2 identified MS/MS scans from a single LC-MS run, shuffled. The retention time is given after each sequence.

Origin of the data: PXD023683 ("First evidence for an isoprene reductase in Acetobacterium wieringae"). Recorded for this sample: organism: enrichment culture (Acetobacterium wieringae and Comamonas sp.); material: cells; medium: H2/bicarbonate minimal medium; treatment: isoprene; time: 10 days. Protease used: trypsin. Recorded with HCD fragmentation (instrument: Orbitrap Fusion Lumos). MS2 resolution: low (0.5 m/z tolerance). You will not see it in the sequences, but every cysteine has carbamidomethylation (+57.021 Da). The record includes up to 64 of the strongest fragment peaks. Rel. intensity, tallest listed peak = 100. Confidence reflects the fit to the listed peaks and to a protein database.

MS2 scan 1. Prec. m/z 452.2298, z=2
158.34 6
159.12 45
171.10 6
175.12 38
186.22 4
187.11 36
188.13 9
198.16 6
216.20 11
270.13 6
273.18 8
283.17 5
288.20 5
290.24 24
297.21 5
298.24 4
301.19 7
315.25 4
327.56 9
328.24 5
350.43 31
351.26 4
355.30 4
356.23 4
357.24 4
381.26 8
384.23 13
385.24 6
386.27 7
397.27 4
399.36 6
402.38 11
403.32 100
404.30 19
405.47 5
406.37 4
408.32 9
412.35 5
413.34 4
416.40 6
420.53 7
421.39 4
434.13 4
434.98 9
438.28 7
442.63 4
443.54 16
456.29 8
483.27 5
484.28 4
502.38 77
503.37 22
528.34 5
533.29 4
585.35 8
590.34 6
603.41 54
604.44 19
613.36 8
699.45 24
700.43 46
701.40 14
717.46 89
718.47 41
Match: GENTVIDR
Assignment confidence: firm, 99%
Ion assignments:
| m/z | ion |
|---|---|
| 403.32 | y3 |
| 717.46 | y6 |
| 502.38 | y4 |
| 603.41 | y5 |
| 159.12 | a2 |
| 718.47 | y6 13C |
| 175.12 | y1 |
| 187.11 | b2 |
| 290.24 | y2 |
| 699.45 | y6-18 |
| 503.37 | y4 13C |
| 604.44 | y5 13C |
| 404.30 | y3 13C |
| 443.54 | precursor-18(2+) |
| 384.23 | b4-18 |
| 585.35 | y5-18 |
| 386.27 | y3-17 |
| 301.19 | b3 |
| 483.27 | b5-18 |
| 283.17 | b3-18 |
Recorded at 23.5 min

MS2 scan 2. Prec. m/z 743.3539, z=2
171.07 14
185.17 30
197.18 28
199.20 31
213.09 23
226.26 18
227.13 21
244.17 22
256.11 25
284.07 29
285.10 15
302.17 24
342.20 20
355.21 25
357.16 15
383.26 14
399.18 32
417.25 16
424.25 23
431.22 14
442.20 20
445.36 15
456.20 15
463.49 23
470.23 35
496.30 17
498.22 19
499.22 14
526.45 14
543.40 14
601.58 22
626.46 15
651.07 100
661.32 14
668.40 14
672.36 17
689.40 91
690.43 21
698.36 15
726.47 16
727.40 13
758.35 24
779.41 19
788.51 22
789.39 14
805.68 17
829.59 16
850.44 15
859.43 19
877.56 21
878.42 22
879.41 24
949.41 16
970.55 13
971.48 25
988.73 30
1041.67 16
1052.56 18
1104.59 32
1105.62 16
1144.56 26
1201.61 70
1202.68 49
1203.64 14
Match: DPEGVEAVPETNTK
Assignment confidence: firm, 99%
Ion assignments:
| m/z | ion |
|---|---|
| 689.40 | y6 |
| 470.23 | a5 |
| 399.18 | b4 |
| 185.17 | a2 |
| 1144.56 | y11 |
| 971.48 | y9-17 |
| 213.09 | b2 |
| 788.51 | y7 |
| 690.43 | y6 13C |
| 342.20 | b3 |
| 498.22 | b5 |
| 779.41 | b8-18 |
| 859.43 | y8 |
| 672.36 | y6-17 |
| 698.36 | b7 |
| 789.39 | y7 13C |
| 970.55 | y9-18 |
Recorded at 34.9 min